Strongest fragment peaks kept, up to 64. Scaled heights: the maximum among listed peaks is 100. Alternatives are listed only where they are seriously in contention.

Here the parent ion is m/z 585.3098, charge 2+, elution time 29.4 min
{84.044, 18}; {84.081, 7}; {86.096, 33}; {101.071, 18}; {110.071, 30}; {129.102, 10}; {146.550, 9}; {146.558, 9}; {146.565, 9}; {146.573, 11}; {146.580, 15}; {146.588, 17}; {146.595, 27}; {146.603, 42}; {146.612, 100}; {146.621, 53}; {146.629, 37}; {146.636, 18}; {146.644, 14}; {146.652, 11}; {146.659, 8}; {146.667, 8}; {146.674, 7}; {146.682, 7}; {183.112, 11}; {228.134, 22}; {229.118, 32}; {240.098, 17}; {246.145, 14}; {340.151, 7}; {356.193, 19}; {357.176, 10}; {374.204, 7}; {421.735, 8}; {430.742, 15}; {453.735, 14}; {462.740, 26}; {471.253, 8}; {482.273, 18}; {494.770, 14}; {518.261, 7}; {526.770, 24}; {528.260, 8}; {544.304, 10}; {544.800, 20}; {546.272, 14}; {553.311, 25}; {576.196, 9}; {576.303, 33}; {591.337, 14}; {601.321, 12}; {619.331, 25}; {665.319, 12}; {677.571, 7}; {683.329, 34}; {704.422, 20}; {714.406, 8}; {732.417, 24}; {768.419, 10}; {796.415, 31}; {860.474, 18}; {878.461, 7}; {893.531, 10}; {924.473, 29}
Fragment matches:
mz,ion
246.145,y2
374.204,y3
893.531,y7
546.272,b4
683.329,b5
796.415,b6
924.473,b7
462.740,b7(2+)
526.770,b8(2+)
228.134,y2-H2O
229.118,y2-NH3
356.193,y3-H2O
357.176,y3-NH3
482.273,b4-CH4SO
528.260,b4-H2O
619.331,b5-CH4SO
665.319,b5-H2O
732.417,b6-CH4SO
860.474,b7-CH4SO
453.735,b7-H2O(2+)
518.261,b8-NH3(2+)
768.419,a6
553.311,parent-CH4SO(2+)
576.303,parent-H2O(2+)
84.044,immonium E-H2O
86.096,immonium L/I
101.071,immonium Q
110.071,immonium H
First choice: EM(+15.99)LRHIQQV
Estimated probability: 0.99
Cleavages seen: 6 of 8 | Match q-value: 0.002 | From protein: Nuclear pore complex protein Nup98-Nup96 (NUP98, P52948) | Location: 1701-1709 | Species: Homo sapiens

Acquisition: The biological source of the sample is Homo sapiens. Sample details: run type: fraction series; strain: SK-N-MC expressing HLA-A*02:01; material: cells; health: Ewing sarcoma; treatment: interferon gamma; dose: 100 IU/mL; time: 24 h; extract: HLA class I peptides (bb7.2 immunoprecipitation); fraction: 5. The analysis was done without digesting the sample with a protease. Instrument used: Orbitrap Fusion. Fragmentation used: HCD.